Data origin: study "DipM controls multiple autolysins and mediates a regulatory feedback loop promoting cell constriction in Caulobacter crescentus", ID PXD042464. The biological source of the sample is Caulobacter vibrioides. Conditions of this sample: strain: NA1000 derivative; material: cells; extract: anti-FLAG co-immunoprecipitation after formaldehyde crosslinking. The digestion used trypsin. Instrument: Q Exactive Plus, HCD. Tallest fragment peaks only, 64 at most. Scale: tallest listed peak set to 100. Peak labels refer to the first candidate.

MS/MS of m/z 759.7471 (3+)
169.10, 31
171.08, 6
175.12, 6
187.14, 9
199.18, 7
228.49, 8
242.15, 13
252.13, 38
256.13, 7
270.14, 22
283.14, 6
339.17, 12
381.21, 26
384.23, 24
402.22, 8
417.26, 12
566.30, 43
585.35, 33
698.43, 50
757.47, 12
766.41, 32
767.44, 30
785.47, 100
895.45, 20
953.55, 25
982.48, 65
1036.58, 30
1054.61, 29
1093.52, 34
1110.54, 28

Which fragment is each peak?
381.21  y3 +SFK
566.30  y5 +GQ
766.41  y7 +SL
895.45  y8 +E
982.48  y9 +S
1110.54  y10 +Q
417.26  b3 +RFL
585.35  b5 +PA
698.43  b6 +L
785.47  b7 +S
953.55  b9 +PA
1054.61  b10 +T
1093.52  y10-NH3
384.23  b7-H2O^2
757.47  a7
169.10  int. PA
242.15  int. LQ
252.13  int. PAT-H2O
256.13  int. SPA
270.14  int. PAT

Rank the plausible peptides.
1. RFLPALSPATLQSESLGQSFK, 99%

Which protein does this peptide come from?
Large ribosomal subunit protein bL28 (rpmB, B8H0R5), residues 28 to 48.

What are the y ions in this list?
y3, y5, y7, y8, y9 and y10.

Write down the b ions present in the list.
b3, b5, b6, b7, b9 and b10.